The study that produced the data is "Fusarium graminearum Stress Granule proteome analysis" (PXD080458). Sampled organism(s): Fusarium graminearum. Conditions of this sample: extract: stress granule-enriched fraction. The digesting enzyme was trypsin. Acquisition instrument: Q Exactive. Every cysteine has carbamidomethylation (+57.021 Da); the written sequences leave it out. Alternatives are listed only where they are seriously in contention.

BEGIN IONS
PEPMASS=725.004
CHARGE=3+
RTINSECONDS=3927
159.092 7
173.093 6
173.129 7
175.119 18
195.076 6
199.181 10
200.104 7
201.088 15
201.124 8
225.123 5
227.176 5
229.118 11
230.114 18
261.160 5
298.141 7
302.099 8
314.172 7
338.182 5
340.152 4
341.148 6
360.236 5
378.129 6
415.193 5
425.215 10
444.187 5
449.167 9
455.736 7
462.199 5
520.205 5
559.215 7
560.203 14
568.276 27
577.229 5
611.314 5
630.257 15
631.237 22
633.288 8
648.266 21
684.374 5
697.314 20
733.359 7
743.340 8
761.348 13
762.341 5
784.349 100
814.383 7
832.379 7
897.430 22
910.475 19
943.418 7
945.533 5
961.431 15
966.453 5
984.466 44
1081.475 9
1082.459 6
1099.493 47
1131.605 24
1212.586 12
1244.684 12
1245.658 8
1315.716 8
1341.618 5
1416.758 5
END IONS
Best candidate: QAFDDAIAELDSLSEE[+14.0157]SYR
Estimated confidence: 0.90
Mods: methylation on E16; Calculated monoisotopic mass: 2171.9859 Da; Explained intensity: 74%; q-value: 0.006; Protein: 14-3-3 domain-containing protein (FUG_LOCUS257635, A0A4E9ECY4); Position in protein: 216-234; Protein's organism: Gibberella zeae; Observed mass: 2171.990 Da; Order not fixed by the main ion series: Q1-A2, F3-D4
Peak annotations:
AE-28 internal: 173.093
SL-28 internal: 173.129
y1: 175.119
b2: 200.104
AE internal: 201.088
SL internal: 201.124
LD internal: 229.118
DDA internal: 302.099
IAE internal: 314.172
y2: 338.182
y5-18^2: 340.152
FDD internal: 378.129
y3: 425.215
b4-18: 444.187
AFDD internal: 449.167
b4: 462.199
b5-18: 559.215
b5-17: 560.203
y4: 568.276
b5: 577.229
b6-18: 630.257
b6-17: 631.237
b6: 648.266
y5: 697.314
b7-18: 743.340
b7: 761.348
y6: 784.349
b8-18: 814.383
b8: 832.379
y7: 897.430
b9-18: 943.418
b9: 961.431
y8-18: 966.453
y8: 984.466
y9-18: 1081.475
y9-17: 1082.459
y9: 1099.493
y10: 1212.586
y11: 1341.618